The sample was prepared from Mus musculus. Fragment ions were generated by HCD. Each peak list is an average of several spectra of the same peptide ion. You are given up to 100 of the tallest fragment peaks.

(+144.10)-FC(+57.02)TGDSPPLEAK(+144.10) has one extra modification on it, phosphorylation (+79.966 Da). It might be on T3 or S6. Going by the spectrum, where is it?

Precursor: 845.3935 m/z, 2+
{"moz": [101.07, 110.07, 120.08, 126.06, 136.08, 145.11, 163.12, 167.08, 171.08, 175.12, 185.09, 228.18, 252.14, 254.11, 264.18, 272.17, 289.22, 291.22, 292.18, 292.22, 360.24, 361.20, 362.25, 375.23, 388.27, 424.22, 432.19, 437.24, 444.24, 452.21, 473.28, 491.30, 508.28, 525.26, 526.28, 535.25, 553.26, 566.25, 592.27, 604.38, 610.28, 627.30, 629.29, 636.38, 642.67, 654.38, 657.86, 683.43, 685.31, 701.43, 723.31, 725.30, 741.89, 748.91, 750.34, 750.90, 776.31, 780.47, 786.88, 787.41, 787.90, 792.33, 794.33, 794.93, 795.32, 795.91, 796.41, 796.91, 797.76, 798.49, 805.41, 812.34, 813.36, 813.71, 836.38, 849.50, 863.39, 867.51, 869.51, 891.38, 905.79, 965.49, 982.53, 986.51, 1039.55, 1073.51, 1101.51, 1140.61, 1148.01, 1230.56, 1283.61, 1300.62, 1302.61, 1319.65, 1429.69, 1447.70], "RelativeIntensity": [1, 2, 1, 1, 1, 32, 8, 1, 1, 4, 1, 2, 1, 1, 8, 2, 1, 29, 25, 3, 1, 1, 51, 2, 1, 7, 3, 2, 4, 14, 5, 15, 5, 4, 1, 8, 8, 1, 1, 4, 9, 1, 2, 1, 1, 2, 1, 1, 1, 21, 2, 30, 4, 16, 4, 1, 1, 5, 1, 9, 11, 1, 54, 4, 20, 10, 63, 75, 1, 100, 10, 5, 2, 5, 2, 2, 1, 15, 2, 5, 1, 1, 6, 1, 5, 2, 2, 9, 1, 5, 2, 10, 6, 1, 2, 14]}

Take b3 at 553.26, b4 at 610.28 and b5 at 725.30: this evidence fits S6 and not T3. The answer is S6, corresponding to (+144.10)-FC(+57.02)TGDS(+79.97)PPLEAK(+144.10).

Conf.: 0.99
Fragment ions: 798.49 = y6; 796.91 = precursor-H3PO4++ isotope; 796.41 = precursor-H3PO4++; 794.33 = b6-H3PO4; 362.25 = y2; 145.11 = cleaved tag; 725.30 = b5; 291.22 = y1; 292.18 = b1; 701.43 = y5; 795.32 = b6-H3PO4 isotope; 867.51 = y7-H3PO4; 491.30 = y3; 452.21 = b2; 1140.61 = y10-H3PO4; 610.28 = b4; 264.18 = a1; 553.26 = b3; 535.25 = b3-H2O; 424.22 = a2; 891.38 = b7-H3PO4; 473.28 = y3-H2O; 780.47 = y6-H2O; 1039.55 = y9-H3PO4; 508.28 = int PPLEA; 1230.56 = b10-H3PO4; 604.38 = y4; 525.26 = a3; 292.22 = y1 isotope; 437.24 = int PPLE; 592.27 = b4-H2O; 965.49 = y7; 120.08 = immonium F